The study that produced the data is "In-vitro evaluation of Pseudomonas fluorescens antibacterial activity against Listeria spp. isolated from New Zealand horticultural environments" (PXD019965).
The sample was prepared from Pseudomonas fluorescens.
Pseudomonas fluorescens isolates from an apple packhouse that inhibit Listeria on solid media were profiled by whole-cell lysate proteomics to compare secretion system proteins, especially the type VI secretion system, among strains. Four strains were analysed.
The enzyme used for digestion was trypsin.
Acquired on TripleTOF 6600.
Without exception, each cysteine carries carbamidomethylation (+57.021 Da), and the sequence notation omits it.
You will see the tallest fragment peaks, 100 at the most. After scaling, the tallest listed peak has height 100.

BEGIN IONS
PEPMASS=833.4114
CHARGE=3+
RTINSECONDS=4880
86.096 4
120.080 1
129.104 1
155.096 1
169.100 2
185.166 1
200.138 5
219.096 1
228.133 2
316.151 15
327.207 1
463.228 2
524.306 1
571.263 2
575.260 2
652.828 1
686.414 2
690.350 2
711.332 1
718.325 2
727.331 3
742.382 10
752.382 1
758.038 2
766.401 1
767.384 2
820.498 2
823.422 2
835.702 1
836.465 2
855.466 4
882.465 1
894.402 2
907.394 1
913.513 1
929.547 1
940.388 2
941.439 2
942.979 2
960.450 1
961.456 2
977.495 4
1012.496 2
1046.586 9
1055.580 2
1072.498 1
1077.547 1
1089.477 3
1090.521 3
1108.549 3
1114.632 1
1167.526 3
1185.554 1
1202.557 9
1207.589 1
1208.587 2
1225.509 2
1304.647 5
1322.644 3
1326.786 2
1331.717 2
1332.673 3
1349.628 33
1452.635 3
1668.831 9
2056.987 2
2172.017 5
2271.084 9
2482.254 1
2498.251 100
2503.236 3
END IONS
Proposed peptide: NIVDGDHRMEPGMPESFNVLIK, probability 90%
Modifications: none
Chemical formula: C108H172N30O34S2
Calculated monoisotopic mass: 2497.2094 Da
Error: +1.2 ppm
Precursor neutral mass: 2497.212 Da
Order not shown by the fragments: N1-I2, G5-D6, H7-E10, P11-M13, P14-E15, S16-K22
Fragment assignments:
2271.084  y20
1046.586  y9
2172.017  y19
200.138  a2
86.096  immonium L/I
1452.635  b13
1167.526  b10
228.133  b2
1331.717  y12
2056.987  y18
942.979  y16++
820.498  y7
575.260  b10-H2O++
120.080  immonium F
129.104  y1-H2O
327.207  b3